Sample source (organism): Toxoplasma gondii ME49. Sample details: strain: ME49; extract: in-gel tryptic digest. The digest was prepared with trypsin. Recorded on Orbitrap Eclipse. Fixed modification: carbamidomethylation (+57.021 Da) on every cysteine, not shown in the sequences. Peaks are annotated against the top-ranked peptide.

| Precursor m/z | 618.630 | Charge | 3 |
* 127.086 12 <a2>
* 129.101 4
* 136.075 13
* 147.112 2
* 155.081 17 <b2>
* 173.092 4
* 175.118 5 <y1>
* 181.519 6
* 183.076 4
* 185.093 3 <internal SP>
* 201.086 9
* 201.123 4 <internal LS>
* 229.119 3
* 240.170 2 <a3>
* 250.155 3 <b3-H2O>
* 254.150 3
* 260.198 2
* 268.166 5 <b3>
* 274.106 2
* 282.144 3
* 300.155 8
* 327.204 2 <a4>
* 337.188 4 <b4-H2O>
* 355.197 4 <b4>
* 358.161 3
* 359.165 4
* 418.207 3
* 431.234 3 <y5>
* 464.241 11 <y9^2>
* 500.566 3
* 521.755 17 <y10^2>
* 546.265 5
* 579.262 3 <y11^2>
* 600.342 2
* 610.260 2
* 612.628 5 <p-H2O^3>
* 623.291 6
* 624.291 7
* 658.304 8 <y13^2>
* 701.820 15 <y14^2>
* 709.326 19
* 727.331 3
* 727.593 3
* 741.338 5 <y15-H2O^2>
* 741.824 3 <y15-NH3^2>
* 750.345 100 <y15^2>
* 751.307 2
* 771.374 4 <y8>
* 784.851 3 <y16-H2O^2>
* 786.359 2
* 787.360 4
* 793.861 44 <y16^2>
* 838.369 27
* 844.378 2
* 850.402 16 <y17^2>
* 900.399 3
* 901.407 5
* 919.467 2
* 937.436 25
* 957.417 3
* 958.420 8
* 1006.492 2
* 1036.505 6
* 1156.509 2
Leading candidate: GPLSPSSADDRPNEGAAGR
Probability correct: 0.99
Next best: none close
Modifications: none | Elemental formula: C74H120N26O30 | Calculated monoisotopic mass: 1852.8664 Da | Share of listed intensity explained: 58% | Backbone bonds with an ion: 11 of 18 | From protein: AP2 domain transcription factor AP2X-8 (AP2X8, S8EVW3) | Position in protein: 1356-1374 | Residues whose order the peaks leave open: G1-P2, S7-A8, P12-E14, G15-G18